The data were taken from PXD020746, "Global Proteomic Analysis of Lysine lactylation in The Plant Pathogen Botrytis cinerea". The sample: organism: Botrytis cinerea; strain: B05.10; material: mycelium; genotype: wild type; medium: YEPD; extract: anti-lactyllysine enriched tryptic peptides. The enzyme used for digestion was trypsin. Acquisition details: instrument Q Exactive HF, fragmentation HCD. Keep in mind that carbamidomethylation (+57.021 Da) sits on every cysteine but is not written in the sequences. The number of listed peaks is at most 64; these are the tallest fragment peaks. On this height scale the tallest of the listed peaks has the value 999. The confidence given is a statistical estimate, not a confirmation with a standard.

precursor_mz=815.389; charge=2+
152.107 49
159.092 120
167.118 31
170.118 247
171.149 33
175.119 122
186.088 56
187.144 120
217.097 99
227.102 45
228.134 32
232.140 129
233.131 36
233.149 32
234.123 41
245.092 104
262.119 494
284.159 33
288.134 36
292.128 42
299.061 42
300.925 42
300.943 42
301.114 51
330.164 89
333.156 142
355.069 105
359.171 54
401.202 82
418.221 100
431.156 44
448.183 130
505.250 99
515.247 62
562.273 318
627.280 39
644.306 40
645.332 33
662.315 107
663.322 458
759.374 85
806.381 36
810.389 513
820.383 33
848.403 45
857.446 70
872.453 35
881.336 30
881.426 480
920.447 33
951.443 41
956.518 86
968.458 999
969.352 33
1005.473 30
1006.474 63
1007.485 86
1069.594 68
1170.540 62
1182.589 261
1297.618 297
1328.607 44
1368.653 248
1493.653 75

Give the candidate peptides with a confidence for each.
FNADK[hydroxyisobutyryl]SAFTGSWGR
Est. probability: 90%

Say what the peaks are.
y9 at 968.458 | y7 at 810.389 | b2 at 262.119 | y8 at 881.426 | y6 at 663.322 | y5 at 562.273 | y11 at 1297.618 | y10 at 1182.589 | y12 at 1368.653 | b3 at 333.156 | b4 at 448.183 | y2 at 232.140 | y1 at 175.119 | W immonium at 159.092 | b5 at 662.315 | b2-NH3 at 245.092 | y3 at 418.221 | y4 at 505.250 | internal DK[hydroxyisobutyryl] at 330.164 | internal ADK[hydroxyisobutyryl] at 401.202 | internal NADK[hydroxyisobutyryl] at 515.247 | internal NA at 186.088 | internal NAD at 301.114 | b4-NH3 at 431.156 | a2 at 234.123 | b5-H2O at 644.306 | p-H2O++ at 806.381 | b7 at 820.383

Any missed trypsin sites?
Missed cleavages: none.

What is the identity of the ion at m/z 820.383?
The signal at m/z 820.383 is annotated b7: the first 7 residues (FNADKSA), charge 1+.

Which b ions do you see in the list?
b2, b3, b4, b5 and b7.